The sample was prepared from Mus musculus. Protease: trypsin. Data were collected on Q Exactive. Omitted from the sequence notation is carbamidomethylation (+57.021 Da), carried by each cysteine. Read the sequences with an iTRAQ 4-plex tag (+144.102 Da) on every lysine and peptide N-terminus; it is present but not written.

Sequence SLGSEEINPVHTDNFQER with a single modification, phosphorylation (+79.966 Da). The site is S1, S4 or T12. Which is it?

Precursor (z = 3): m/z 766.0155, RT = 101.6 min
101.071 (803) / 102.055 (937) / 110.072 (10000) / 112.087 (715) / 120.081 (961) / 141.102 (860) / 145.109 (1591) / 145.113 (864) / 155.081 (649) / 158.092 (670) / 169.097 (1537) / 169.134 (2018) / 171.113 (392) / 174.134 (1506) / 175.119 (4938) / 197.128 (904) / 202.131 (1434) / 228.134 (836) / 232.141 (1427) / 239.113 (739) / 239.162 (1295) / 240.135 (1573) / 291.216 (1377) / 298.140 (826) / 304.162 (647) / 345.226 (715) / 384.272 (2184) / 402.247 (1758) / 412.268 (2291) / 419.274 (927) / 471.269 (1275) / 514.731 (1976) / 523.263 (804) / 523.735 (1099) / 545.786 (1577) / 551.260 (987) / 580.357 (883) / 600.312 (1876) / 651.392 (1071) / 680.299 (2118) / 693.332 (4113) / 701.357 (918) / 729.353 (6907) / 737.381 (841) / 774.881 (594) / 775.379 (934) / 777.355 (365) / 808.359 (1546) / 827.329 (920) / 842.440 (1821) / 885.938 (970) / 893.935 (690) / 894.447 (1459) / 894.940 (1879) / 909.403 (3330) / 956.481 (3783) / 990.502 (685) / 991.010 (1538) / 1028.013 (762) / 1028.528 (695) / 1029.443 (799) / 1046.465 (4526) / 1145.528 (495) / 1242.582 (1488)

Judged by b1 at 232.141, b2 at 345.226 and b3 at 402.247, the fit is to S4 and not to S1. The ions y7 at 909.403, y8 at 1046.465 and y10 at 1242.582 fit S4 and not T12. Modification site S4, peptide SLGS[+79.9663]EEINPVHTDNFQER.

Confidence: 99%
Assignments: 101.07 = immonium Q; 102.06 = immonium E; 110.07 = immonium H; 112.09 = immonium R-17; 120.08 = immonium F; 145.11 = cleaved tag; 158.09 = y1-17; 169.13 = int. PV-28; 171.11 = int. LG; 175.12 = y1; 197.13 = int. PV; 228.13 = int. IN; 232.14 = b1; 239.11 = int. HT; 304.16 = y2; 345.23 = b2; 402.25 = b3; 471.27 = b4-98; 514.73 = y8-18^2; 523.74 = y8^2; 600.31 = b5-98; 693.33 = y5; 729.35 = b6-98; 808.36 = y6; 827.33 = b6; 842.44 = b7-98; 909.40 = y7; 956.48 = b8-98; 1029.44 = y8-17; 1046.47 = y8; 1145.53 = y9; 1242.58 = y10